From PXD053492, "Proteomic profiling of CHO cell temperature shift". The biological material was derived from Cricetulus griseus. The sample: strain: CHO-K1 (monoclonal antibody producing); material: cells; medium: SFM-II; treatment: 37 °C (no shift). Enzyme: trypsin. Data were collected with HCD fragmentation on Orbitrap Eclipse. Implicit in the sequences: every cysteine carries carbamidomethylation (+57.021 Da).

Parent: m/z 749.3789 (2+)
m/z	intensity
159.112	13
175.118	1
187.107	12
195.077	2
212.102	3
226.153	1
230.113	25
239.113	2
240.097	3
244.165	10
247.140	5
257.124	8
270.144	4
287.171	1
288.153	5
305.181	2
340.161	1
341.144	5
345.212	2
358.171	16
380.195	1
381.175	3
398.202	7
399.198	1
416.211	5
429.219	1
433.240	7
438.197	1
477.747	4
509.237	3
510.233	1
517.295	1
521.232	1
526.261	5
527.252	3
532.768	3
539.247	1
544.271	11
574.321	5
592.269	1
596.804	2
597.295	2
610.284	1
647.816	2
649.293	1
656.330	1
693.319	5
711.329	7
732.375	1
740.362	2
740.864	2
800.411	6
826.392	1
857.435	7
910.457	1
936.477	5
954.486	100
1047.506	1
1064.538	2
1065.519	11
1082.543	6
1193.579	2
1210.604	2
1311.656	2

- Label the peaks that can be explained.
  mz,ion
244.17,y2
345.21,y3
517.30,y5
574.32,y6
800.41,y8
857.44,y9
429.22,y9^2
954.49,y10
477.75,y10^2
1082.54,y11
1210.60,y12
1311.66,y13
656.33,y13^2
187.11,b2
288.15,b3
416.21,b4
544.27,b5
226.15,y2-H2O
936.48,y10-H2O
1064.54,y11-H2O
1065.52,y11-NH3
532.77,y11-H2O^2
1193.58,y12-NH3
596.80,y12-H2O^2
597.30,y12-NH3^2
647.82,y13-NH3^2
270.14,b3-H2O
398.20,b4-H2O
526.26,b5-H2O
159.11,a2
740.86,p-NH3^2
212.10,internal TQ-H2O
230.11,internal TQ
257.12,internal QQ
340.16,internal TQQ-H2O
341.14,internal GPEG
358.17,internal TQQ
380.20,internal QPGP
381.18,internal PGPE
438.20,internal PGPEG
539.25,internal PGPEGT

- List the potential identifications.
  SVTQQPGPEGTATPK
ID confidence: confident, 99%
Other candidates: none found

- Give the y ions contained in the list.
  y2, y3, y5, y6, y8, y9, y10, y11, y12 and y13.

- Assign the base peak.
  The signal at m/z 954.486 is annotated y10: the last 10 residues (PGPEGTATPK), charge 1+.